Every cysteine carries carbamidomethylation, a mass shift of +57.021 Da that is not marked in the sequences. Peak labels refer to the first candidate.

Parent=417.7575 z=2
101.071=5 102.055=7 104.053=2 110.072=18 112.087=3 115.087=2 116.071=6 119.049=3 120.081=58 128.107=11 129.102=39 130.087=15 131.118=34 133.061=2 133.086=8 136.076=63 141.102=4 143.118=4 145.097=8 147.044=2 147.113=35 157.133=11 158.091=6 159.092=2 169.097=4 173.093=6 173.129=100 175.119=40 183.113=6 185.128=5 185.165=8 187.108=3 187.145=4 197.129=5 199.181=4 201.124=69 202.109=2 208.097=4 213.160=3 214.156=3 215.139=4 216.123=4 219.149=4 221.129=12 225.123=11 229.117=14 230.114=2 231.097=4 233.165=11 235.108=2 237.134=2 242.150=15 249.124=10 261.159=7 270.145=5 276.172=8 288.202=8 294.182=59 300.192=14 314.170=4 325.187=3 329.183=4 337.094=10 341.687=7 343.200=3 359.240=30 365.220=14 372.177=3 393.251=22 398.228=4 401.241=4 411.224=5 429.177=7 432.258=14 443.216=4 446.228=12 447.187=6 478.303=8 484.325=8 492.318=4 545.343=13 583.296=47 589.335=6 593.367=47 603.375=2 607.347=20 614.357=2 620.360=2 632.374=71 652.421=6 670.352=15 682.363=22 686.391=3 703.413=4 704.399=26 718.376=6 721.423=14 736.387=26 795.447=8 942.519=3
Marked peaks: y1 +K (147.11) | y2 +F (294.18) | y3 +V (393.25) | y4 +V (492.32) | y5 +T (593.37) | y6 +Q (721.42) | b2 +LQ (242.15) | b3 +T (343.20) | y1-H2O (129.10) | y1-NH3 (130.09) | y2-H2O (276.17) | y6-H2O (703.41) | y6-NH3 (704.40) | b2-NH3 (225.12) | b3-H2O (325.19) | a2 (214.16) | internal TVV (300.19) | internal QTV (329.18) | immonium Q (101.07) | immonium F (120.08)
Interpretation: LQTVVFK, probability 99%
Modified residues: none | Chemical formula: C40H67N9O10 | Theoretical neutral mass: 833.5011 Da | Precursor error: -0.8 ppm | Explained intensity: 29% | Bond coverage: 6 of 6 | Protein match: Small ribosomal subunit protein uS4 (P17959) | Residues: 108-114 | Protein's organism: Trypanosoma brucei | Measured neutral mass: 833.500 Da

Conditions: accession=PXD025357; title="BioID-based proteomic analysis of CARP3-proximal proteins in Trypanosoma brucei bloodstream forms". Origin (species): Trypanosoma brucei. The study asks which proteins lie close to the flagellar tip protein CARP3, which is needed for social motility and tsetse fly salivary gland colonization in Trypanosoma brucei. Sample details: material: cells; time: bloodstream form. The digesting enzyme was trypsin. These spectra were measured on Q Exactive. Note that fragments of known charge are reported as if singly charged.